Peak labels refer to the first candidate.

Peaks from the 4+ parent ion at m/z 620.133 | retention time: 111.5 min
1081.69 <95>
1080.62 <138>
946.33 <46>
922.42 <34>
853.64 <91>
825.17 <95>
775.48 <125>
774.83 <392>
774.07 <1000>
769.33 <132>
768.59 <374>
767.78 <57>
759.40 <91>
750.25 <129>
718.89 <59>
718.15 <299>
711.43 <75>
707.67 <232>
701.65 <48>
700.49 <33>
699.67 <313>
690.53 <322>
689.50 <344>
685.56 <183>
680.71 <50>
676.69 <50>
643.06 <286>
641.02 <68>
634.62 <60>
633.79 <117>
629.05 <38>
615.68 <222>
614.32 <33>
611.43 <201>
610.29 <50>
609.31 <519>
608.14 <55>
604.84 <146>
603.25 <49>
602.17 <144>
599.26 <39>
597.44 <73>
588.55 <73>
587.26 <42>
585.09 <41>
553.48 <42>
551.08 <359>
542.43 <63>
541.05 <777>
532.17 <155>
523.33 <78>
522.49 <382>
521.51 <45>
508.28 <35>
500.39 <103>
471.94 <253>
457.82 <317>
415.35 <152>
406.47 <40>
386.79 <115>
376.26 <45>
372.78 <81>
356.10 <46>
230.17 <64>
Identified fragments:
m/z 376.26: y1 +K[+229.1629]
m/z 1080.62: y8
m/z 541.05: y8²⁺
m/z 597.44: y9²⁺ +L
m/z 641.02: y10²⁺ +S
m/z 689.50: y11²⁺ +P
m/z 718.15: y12²⁺ +G
m/z 768.59: y13²⁺ +T
m/z 853.64: y15²⁺ +GL
m/z 946.33: y17²⁺ +GQ
m/z 587.26: b1 +[+229.1629]-K[+229.1629]
m/z 386.79: b3²⁺ +GQ
m/z 471.94: b5²⁺ +GL
m/z 522.49: b6²⁺ +T
m/z 551.08: b7²⁺ +G
m/z 643.06: b9²⁺ +PS
m/z 699.67: b10²⁺ +L
m/z 614.32: y3-NH3
m/z 711.43: y4-NH3
m/z 633.79: b9-H2O²⁺
m/z 415.35: b4²⁺ or y5²⁺
m/z 825.17: y14²⁺ or b13²⁺
m/z 615.68: prec-H2O⁴⁺
m/z 1081.69: y8 iso1
Plausible peptides:
1) [+229.1629]-K[+229.1629]GQGLTGPSLPPGTPVRK[+229.1629]	very strong, 99%
PTMs: a TMT 6/10/11-plex tag on the N-terminus, a TMT 6/10/11-plex tag on K1 and a TMT 6/10/11-plex tag on K18; Calculated mass: 2476.5098 Da; Explained intensity: 47%; Protein match: Peroxisomal bifunctional enzyme (Ehhadh, P07896); Precursor neutral mass: 2476.503 Da

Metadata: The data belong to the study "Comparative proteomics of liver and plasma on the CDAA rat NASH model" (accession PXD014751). Origin (species): Rattus norvegicus. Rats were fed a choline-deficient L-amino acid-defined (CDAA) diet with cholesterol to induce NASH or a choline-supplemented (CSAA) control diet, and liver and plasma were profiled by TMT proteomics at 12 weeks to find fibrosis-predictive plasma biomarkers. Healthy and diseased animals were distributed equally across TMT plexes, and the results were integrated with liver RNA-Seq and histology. Proteolytic enzyme: trypsin. Acquisition details: instrument Orbitrap Fusion Lumos, fragmentation CID. The fragment scans are low resolution (about ±0.5 m/z).